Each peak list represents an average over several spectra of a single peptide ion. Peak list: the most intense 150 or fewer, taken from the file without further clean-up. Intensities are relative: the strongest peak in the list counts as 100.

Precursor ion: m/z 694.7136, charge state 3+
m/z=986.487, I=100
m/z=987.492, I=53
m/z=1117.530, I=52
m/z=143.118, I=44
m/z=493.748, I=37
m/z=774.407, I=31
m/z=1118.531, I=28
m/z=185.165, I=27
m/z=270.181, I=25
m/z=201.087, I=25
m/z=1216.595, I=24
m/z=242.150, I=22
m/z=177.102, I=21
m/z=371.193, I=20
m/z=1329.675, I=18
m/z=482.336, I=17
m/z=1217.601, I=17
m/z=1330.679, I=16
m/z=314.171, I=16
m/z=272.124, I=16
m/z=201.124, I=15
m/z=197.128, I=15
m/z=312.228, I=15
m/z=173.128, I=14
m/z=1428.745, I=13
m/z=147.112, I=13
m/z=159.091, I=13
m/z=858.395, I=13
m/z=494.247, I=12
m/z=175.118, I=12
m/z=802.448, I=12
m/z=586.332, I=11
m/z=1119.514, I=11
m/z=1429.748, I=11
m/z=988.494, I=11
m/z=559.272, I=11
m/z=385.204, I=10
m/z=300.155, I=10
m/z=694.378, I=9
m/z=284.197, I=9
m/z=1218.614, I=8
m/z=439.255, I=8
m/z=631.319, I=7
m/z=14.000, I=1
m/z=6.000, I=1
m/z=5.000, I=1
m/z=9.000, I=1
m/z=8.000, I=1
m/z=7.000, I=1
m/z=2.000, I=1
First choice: VAAELGIVLVMPDTSPRGEK
Reliability: 0.99
Modified residues: none
Molecular formula: C91H156N24O29S
Intensity explained: 78%
Cleavages seen: 10 of 19
From protein: S-formylglutathione hydrolase YeiG (yeiG, P33018)
Taxon: Escherichia coli
Order not shown by the fragments: V1-A3, L5-I7, P12-D13, T14-S15, P16-E19
Peaks accounted for:
a2 143.118
y1 147.112
internal AE 201.087
b3 242.150
internal GIV 270.181
internal AAE 272.124
internal LGI 284.197
internal ELG 300.155
internal VLV 312.228
internal AEL 314.171
b4 371.193
internal AAEL 385.204
y9^2 493.748
y9^2 13C 494.247
y10^2 559.272
y5 586.332
y7 774.407
y9 986.487
y9 13C 987.492
y9 13C2 988.494
y10 1117.530
y10 13C 1118.531
y11 1216.595
y11 13C 1217.601
y11 13C2 1218.614
y12 1329.675
y12 13C 1330.679
y13 1428.745
y13 13C 1429.748

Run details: The sample under study is from Escherichia coli. Acquired with HCD fragmentation.